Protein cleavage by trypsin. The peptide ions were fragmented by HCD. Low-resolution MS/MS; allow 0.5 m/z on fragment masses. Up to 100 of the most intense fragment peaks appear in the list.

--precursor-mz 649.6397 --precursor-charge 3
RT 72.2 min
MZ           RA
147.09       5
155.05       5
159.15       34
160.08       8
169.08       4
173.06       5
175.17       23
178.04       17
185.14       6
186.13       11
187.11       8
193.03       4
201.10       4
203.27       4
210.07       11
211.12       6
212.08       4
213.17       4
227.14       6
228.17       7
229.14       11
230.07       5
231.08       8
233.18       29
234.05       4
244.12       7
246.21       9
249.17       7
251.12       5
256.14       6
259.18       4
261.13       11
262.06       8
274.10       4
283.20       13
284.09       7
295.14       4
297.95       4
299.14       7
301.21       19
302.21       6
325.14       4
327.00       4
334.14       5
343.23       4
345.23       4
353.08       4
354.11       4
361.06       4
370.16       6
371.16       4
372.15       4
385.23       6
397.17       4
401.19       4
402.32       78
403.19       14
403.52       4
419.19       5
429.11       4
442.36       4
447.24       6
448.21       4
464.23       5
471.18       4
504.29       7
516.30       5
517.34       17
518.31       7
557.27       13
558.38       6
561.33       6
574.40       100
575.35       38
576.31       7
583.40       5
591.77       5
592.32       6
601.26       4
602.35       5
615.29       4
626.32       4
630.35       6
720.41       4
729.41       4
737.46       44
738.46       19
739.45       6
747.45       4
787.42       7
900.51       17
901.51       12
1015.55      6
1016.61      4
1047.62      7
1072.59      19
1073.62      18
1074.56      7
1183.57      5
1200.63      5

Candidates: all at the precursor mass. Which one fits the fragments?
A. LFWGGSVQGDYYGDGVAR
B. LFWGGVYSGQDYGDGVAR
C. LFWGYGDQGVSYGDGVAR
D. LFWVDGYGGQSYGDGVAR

Option: A; peptide: LFWGGSVQGDYYGDGVAR. Count the b and y ions that match: 20 for A, 13 for B, 12 for C and 12 for D.

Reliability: 0.99
What each peak is: imm. W at 159.15; y1 at 175.17; y2-H2O at 228.17; y2-NH3 at 229.14; a2 at 233.18; y2 at 246.21; b2 at 261.13; y3 at 345.23; y4 at 402.32; y4 13C at 403.19; b3 at 447.24; b4 at 504.29; y5 at 517.34; y5 13C at 518.31; y6-NH3 at 557.27; y6-NH3 13C at 558.38; b5 at 561.33; y6 at 574.40; y6 13C at 575.35; b6-H2O at 630.35; y7-NH3 at 720.41; b7-H2O at 729.41; y7 at 737.46; y7 13C at 738.46; b7 at 747.45; y8 at 900.51; y8 13C at 901.51; y9 at 1015.55; y9 13C at 1016.61; b10 at 1047.62; y10 at 1072.59; y11 at 1200.63